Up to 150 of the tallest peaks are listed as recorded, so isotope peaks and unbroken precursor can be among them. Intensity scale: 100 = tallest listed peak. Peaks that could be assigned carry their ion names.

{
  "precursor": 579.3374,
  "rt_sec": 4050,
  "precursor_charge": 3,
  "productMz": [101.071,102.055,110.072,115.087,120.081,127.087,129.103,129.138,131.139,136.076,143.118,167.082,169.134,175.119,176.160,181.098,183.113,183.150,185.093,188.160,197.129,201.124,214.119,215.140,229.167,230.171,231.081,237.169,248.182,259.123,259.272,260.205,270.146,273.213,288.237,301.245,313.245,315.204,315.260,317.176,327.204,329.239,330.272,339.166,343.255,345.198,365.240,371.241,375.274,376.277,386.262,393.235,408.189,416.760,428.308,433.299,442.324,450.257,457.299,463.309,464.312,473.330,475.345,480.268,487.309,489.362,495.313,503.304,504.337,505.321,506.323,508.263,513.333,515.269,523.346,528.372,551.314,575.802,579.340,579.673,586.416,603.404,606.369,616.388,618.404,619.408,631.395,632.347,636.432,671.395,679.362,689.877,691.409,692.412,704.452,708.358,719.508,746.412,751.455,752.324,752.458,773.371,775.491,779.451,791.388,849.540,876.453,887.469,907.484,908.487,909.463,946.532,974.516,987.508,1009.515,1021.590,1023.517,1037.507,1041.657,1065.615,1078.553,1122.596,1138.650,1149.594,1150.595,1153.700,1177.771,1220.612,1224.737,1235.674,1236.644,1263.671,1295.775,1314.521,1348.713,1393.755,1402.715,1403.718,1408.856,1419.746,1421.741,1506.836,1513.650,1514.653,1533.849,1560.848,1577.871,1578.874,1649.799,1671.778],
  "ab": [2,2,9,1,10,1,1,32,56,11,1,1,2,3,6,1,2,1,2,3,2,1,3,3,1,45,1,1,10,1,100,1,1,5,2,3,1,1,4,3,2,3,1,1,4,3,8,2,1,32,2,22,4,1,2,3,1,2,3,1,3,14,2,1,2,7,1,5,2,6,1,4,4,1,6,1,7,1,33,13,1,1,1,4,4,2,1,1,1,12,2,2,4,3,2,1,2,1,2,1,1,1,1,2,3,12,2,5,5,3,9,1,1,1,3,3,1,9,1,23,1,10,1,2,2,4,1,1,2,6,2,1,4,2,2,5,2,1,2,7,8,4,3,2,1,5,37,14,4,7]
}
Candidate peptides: unidentified
Neutral mass: 1734.990 Da

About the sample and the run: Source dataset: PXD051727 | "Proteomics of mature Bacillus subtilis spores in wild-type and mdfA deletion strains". This one is from Bacillus subtilis PY79. Conditions of this sample: strain: PY79; material: mature spores; extract: high pH reversed-phase peptide fraction; fraction: 4. The proteins underwent trypsin digestion. Analysis was carried out on Orbitrap Fusion.